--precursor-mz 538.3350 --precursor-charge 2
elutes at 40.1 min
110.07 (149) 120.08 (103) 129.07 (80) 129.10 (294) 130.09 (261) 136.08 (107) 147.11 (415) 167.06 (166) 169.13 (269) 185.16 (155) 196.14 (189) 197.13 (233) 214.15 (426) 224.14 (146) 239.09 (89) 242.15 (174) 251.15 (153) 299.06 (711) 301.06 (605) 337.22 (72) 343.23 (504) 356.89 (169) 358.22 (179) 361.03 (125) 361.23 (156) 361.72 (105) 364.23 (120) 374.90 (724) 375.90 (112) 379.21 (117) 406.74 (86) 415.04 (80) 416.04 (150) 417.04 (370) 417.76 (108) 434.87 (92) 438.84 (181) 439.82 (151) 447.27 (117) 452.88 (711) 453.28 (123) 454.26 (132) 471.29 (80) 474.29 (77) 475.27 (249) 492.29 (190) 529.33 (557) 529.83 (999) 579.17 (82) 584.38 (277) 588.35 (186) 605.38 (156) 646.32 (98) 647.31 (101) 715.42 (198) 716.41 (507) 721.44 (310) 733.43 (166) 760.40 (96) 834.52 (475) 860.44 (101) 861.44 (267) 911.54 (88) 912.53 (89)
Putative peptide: QILHIQPVK - 0.99
Modifications: none
Molecular formula: C50H86N14O12
Error: +0.4 ppm
Matched intensity: 58%
Backbone bonds with an ion: 6 of 8
Protein: tRNA wybutosine-synthesizing protein 2 homolog (TRMT12, Q53H54)
Taxon: Homo sapiens
Fragment ions:
m/z 529.83: parent-NH3++
m/z 529.33: parent-H2O++
m/z 716.41: b6-NH3
m/z 343.23: y3
m/z 834.52: y7
m/z 214.15: a2
m/z 147.11: y1
m/z 721.44: y6
m/z 129.10: y1-H2O
m/z 584.38: y5
m/z 169.13: PV-CO internal
m/z 130.09: y1-NH3
m/z 475.27: b4-NH3
m/z 197.13: PV internal
m/z 715.42: b6-H2O
m/z 492.29: b4
m/z 588.35: b5-NH3
m/z 358.22: b6-H2O++
m/z 242.15: b2
m/z 733.43: b6
m/z 605.38: b5
m/z 251.15: LH internal
m/z 110.07: Imm-H
m/z 224.14: b2-H2O
m/z 454.26: y4-NH3
m/z 453.28: y4-H2O
m/z 364.23: ILH internal
m/z 379.21: HIQ internal
m/z 417.76: y7++
m/z 912.53: b8-NH3
m/z 911.54: b8-H2O
m/z 406.74: b7-H2O++
m/z 471.29: y4
m/z 474.29: b4-H2O
m/z 337.22: b3-H2O

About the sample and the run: This sample is of Homo sapiens origin. Tandem mass spectra were obtained by HCD.